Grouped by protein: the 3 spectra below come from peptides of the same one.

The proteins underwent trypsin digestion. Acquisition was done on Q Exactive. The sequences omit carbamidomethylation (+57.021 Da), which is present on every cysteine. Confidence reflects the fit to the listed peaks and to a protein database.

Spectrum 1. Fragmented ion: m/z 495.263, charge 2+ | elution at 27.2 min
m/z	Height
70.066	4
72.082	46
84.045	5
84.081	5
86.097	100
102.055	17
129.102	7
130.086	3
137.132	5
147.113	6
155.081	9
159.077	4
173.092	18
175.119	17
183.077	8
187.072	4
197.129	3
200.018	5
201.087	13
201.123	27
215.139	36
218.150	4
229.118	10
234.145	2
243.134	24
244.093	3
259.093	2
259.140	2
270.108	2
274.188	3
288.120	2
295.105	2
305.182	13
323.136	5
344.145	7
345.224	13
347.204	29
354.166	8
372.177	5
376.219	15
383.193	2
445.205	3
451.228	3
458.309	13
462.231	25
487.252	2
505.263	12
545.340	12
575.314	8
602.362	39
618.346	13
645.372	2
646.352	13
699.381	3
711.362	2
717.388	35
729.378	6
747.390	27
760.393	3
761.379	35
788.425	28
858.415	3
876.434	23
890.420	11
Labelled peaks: imm. E-H2O (84.05) | imm. K-NH3 (84.08) | imm. L/I (86.10) | imm. E (102.06) | y1-H2O (129.10) | y1-NH3 (130.09) | y1 (147.11) | int(AS) (159.08) | int(EA-CO) (173.09) | int(EA-H2O) (183.08) | int(EA) (201.09) | y2-NH3 (201.12) | a2 (215.14) | y2 (218.15) | b2 (243.13) | int(EE) (259.09) | int(EAS-H2O) (270.11) | int(EAS) (288.12) | y3 (305.18) | b3-H2O (354.17) | b3 (372.18) | y4 (376.22) | y5-H2O (487.25) | y5 (505.26) | y6 (618.35) | y7-H2O (729.38) | y7 (747.39) | y8-H2O (858.42) | y8 (876.43)
Interpretation: IEELEASAK
Reliability: 0.99

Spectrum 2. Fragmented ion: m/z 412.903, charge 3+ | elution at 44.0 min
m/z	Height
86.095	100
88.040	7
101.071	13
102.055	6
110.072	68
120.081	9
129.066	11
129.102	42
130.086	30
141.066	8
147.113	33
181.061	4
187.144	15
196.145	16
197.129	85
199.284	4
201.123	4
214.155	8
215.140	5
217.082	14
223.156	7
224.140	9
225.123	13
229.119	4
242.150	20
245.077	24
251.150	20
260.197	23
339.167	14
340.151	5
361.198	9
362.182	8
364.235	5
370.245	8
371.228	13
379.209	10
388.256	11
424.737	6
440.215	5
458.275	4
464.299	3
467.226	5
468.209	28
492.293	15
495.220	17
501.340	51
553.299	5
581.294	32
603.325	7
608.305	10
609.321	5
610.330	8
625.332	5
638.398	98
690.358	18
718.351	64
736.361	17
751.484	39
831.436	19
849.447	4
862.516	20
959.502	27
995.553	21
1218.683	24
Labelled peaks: imm. L/I (86.10) | imm. D (88.04) | a1 (101.07) | imm. E (102.06) | imm. H (110.07) | y1-H2O (129.10) | y1-NH3 (130.09) | y1 (147.11) | int(LD-CO) (201.12) | a2 (214.16) | int(DE-CO) (217.08) | int(LH-CO) (223.16) | b2-H2O (224.14) | b2-NH3 (225.12) | int(LD) (229.12) | b2 (242.15) | int(DE) (245.08) | int(LH) (251.15) | y2 (260.20) | b3-H2O (339.17) | b3-NH3 (340.15) | int(LHL) (364.24) | y3-H2O (370.25) | y3-NH3 (371.23) | int(HLQ) (379.21) | y3 (388.26) | b4-H2O (468.21) | int(LHLQ) (492.29) | int(DELH) (495.22) | y4 (501.34) | b5-H2O (581.29) | y5 (638.40) | b6-H2O (718.35) | b6 (736.36) | y6 (751.48) | b7-H2O (831.44) | b7 (849.45) | y7-H2O (862.52) | b8-H2O (959.50) | y8 (995.55)
Interpretation: QLDELHLQIK
Reliability: 0.99

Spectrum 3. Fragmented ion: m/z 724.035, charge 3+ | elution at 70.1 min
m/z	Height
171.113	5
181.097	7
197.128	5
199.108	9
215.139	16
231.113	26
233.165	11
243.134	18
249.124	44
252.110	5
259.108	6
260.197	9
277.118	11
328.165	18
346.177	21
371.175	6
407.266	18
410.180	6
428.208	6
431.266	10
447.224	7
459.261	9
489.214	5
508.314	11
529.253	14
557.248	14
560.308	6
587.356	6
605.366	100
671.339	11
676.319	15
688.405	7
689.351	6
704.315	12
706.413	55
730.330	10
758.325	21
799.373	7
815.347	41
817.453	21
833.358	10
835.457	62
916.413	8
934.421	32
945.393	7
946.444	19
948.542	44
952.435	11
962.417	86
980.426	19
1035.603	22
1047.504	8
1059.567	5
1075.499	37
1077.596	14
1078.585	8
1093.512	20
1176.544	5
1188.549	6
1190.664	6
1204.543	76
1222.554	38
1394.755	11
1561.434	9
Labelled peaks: int(TP-CO) (171.11) | int(TP-H2O) (181.10) | int(TP) (199.11) | int(LE-CO) (215.14) | int(LE) (243.13) | a2 (249.12) | int(NH) (252.11) | b2-H2O (259.11) | y2 (260.20) | b2 (277.12) | int(PTF-H2O) (328.17) | int(PTF) (346.18) | y3 (407.27) | int(TNHG) (410.18) | int(GFLE) (447.22) | int(PTFI) (459.26) | y4 (508.31) | y5-H2O (587.36) | y5 (605.37) | y6-H2O (688.41) | y6 (706.41) | b6-H2O (758.33) | b7-H2O (815.35) | y7-H2O (817.45) | b7 (833.36) | y7 (835.46) | y8 (948.54) | a8 (952.44) | b8-H2O (962.42) | b8 (980.43) | y9-H2O (1059.57) | b9-H2O (1075.50) | b9 (1093.51) | y10 (1190.66) | b10-H2O (1204.54) | b10 (1222.55) | y12 (1394.76)
Interpretation: EFFTNHGFLEIETPTFIK
Reliability: 0.99

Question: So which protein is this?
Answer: Aspartate--tRNA ligase (aspS, A0A0B7GXJ0, Treponema phagedenis).

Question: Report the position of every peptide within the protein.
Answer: EFFTNHGFLEIETPTFIK (157-174), IEELEASAK (342-350), QLDELHLQIK (579-588).

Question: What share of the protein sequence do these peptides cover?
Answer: Coverage 6% (37/590 residues).